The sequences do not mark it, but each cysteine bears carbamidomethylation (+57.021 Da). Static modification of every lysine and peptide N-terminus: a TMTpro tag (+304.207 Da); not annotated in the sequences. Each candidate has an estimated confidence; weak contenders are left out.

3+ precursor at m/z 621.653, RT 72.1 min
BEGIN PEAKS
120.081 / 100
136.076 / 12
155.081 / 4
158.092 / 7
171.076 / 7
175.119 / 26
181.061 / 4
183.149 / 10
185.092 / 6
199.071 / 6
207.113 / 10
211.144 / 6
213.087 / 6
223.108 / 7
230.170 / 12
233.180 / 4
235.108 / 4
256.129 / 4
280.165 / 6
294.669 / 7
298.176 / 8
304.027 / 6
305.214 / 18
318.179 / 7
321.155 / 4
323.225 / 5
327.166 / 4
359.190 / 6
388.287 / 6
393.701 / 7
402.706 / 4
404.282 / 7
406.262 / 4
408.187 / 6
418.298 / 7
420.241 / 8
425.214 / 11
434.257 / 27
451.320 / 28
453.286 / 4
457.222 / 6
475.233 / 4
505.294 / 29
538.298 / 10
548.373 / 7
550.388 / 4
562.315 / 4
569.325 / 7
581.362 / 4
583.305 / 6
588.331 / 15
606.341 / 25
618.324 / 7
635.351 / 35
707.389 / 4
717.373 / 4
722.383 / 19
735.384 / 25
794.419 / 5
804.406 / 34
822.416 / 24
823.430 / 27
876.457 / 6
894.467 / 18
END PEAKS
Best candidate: EATESFATSPLSYR
Confidence: very strong
Other possibilities: none close
Modified residues: only the fixed ones
Chemical formula: C76[13C]7H128N18[15N]2O28
Explained intensity: 74%
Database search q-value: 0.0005
Source protein: Pyruvate kinase PKLR (Pklr, P12928)
Protein positions: 136-149
Precursor neutral mass: 1861.937 Da
Order taken from the database: S12-Y13
Annotation:
BEGIN PEAKS
120.081 / 100 (Imm-F)
136.076 / 12 (Imm-Y)
155.081 / 4 (?)
158.092 / 7 (y1-NH3)
171.076 / 7 (?)
175.119 / 26 (y1)
181.061 / 4 (?)
183.149 / 10 (internal PL-CO)
185.092 / 6 (internal SP)
199.071 / 6 (?)
207.113 / 10 (internal SF-CO)
211.144 / 6 (internal PL)
213.087 / 6 (?)
223.108 / 7 (?)
230.170 / 12 (?)
233.180 / 4 (?)
235.108 / 4 (internal SF)
256.129 / 4 (?)
280.165 / 6 (internal SPL-H2O)
294.669 / 7 (?)
298.176 / 8 (internal SPL)
304.027 / 6 (?)
305.214 / 18 (whole tag)
318.179 / 7 (y5++)
321.155 / 4 (y2-NH3)
323.225 / 5 (?)
327.166 / 4 (?)
359.190 / 6 (?)
388.287 / 6 (?)
393.701 / 7 (?)
402.706 / 4 (?)
404.282 / 7 (?)
406.262 / 4 (a1)
408.187 / 6 (y3-NH3)
418.298 / 7 (?)
420.241 / 8 (?)
425.214 / 11 (y3)
434.257 / 27 (b1)
451.320 / 28 (?)
453.286 / 4 (?)
457.222 / 6 (?)
475.233 / 4 (?)
505.294 / 29 (b2)
538.298 / 10 (y4)
548.373 / 7 (?)
550.388 / 4 (?)
562.315 / 4 (?)
569.325 / 7 (?)
581.362 / 4 (?)
583.305 / 6 (?)
588.331 / 15 (b3-H2O)
606.341 / 25 (b3)
618.324 / 7 (y5-NH3)
635.351 / 35 (y5)
707.389 / 4 (a4)
717.373 / 4 (b4-H2O)
722.383 / 19 (y6)
735.384 / 25 (b4)
794.419 / 5 (a5)
804.406 / 34 (b5-H2O)
822.416 / 24 (b5)
823.430 / 27 (y7)
876.457 / 6 (y8-H2O)
894.467 / 18 (y8)
END PEAKS

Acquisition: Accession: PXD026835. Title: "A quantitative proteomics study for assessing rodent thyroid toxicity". Sample from Rattus norvegicus. Conditions of this sample: strain: Wistar (RjHan:WI), male; material: liver; fraction: 2. Peptides were generated by digestion with trypsin. MS2 spectra: HCD, acquired on Q Exactive HF.